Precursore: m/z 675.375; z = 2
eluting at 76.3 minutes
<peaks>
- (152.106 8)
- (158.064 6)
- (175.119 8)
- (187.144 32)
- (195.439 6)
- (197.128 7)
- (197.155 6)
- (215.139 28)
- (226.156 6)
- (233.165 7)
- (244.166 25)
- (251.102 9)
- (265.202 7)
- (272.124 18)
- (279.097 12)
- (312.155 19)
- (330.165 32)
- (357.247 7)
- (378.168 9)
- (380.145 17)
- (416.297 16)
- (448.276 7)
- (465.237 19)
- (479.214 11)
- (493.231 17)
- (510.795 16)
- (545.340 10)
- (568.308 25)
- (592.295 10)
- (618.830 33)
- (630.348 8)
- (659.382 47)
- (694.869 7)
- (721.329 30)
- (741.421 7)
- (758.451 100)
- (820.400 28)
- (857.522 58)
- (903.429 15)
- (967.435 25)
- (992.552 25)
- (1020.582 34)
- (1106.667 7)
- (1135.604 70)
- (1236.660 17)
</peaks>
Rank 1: LTDYVVNELRK
Certainty: very strong, 99%
Monoisotopic mass: 1348.7351 Da
Share of listed intensity explained: 72%
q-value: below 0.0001
Protein match: AB hydrolase-1 domain-containing protein (aq_327, O66664)
Protein positions: 60-70
Organism: Aquifex aeolicus
Ion assignments: 187.144 -> a2; 197.128 -> b2-H2O; 215.139 -> b2; 251.102 -> DY-CO internal; 279.097 -> DY internal; 312.155 -> b3-H2O; 330.165 -> b3; 378.168 -> DYV internal; 380.145 -> TDY internal; 416.297 -> y3; 465.237 -> a4; 479.214 -> TDYV internal; 493.231 -> b4; 510.795 -> y8(2+); 545.340 -> y4; 568.308 -> y9(2+); 592.295 -> b5; 618.830 -> y10(2+); 659.382 -> y5; 741.421 -> y6-NH3; 758.451 -> y6; 857.522 -> y7; 1020.582 -> y8; 1135.604 -> y9; 1236.660 -> y10
Probable second peptide in the scan: VDGIM(ox)VGC(cam)ETVR (2+, m/z 676.32): 175.119 -> y1; 272.124 -> b3; 721.329 -> y6; 820.400 -> y7; 967.435 -> y8

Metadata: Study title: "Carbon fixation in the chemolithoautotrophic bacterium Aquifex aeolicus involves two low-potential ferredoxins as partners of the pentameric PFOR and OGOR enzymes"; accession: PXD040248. In terms of species, the sample is from Aquifex aeolicus. Experimental condition: strain: VF5; material: cells; medium: SME mineral medium with H2/CO2 and thiosulfate; time: late exponential phase; extract: soluble fraction. Peptides were produced with trypsin as the protease. Tandem mass spectra were obtained on Q Exactive by means of HCD fragmentation.